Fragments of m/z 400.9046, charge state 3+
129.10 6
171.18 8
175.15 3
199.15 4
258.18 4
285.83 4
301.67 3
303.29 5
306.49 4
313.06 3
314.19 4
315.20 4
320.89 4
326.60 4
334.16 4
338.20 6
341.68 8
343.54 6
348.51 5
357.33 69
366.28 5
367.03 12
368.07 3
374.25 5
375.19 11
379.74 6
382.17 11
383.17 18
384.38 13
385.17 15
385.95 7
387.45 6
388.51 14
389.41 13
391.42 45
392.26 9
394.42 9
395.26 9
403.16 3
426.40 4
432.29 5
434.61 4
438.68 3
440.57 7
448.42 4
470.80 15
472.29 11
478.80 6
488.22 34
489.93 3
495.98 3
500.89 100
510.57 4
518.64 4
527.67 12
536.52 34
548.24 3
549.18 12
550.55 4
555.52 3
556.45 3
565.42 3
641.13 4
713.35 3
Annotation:
y1: 175.15
y3: 375.19
y8(2+): 472.29
y9(2+): 536.52
b2: 258.18
y6(2+) or b6(2+): 357.33
y4 or b4: 488.22
prec-18(3+): 395.26
Rank 1: KETEPKITVR (confident)
Mods: none
Error: +3.8 ppm
Organism: Trichococcus patagoniensis
Precursor neutral mass: 1199.692 Da
Residues the ladder does not order: T3-I7, T8-V9

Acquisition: The sample originates from Trichococcus patagoniensis. Experimental condition: strain: DSM 18806T; material: cells; treatment: growth at 30 °C; extract: French press lysate, in-gel tryptic digest; fraction: gel slice c. Digestion protease: trypsin. The mass spectrometer used was LTQ Orbitrap, with CID as the fragmentation method. Fragment masses are of low resolution, good to about 0.5 m/z.